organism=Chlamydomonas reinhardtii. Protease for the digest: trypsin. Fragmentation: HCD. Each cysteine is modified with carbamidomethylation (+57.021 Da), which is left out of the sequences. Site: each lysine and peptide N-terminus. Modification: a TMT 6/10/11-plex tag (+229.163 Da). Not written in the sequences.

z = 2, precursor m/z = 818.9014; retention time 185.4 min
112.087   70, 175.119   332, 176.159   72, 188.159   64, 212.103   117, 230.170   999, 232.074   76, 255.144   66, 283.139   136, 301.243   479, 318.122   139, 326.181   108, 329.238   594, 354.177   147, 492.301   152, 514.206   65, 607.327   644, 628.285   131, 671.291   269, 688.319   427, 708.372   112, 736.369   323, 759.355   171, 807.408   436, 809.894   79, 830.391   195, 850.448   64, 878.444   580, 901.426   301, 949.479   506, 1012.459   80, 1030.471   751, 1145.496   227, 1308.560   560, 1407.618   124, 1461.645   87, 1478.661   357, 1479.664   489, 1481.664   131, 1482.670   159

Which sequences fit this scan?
{"VYDEAAAPGGAACR": "99%"}

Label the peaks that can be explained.
y1+ 175.119; y7+ 688.319; y8+ 759.355; y9+ 830.391; y10+ 901.426; y11+ 1030.471; y12+ 1145.496; y13+ 1308.560; b1+ 329.238; b2+ 492.301; b3+ 607.327; b4+ 736.369; b5+ 807.408; b6+ 878.444; b7+ 949.479; y2-NH3+ 318.122; y7-NH3+ 671.291; y11-H2O+ 1012.459; a1+ 301.243; a4+ 708.372; a6+ 850.448; precursor-H2O++ 809.894; int PGG 212.103; int AC 232.074; int APGG 283.139; int PGGAA 354.177; int PGGAAC 514.206; imm R-NH3 112.087; cleaved tag 230.170

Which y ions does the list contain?
y1, y7, y8, y9, y10, y11, y12 and y13.

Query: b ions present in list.
b1, b2, b3, b4, b5, b6 and b7.

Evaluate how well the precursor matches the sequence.
The theoretical value, m/z 818.9012, yields a relative error of +0.3 ppm.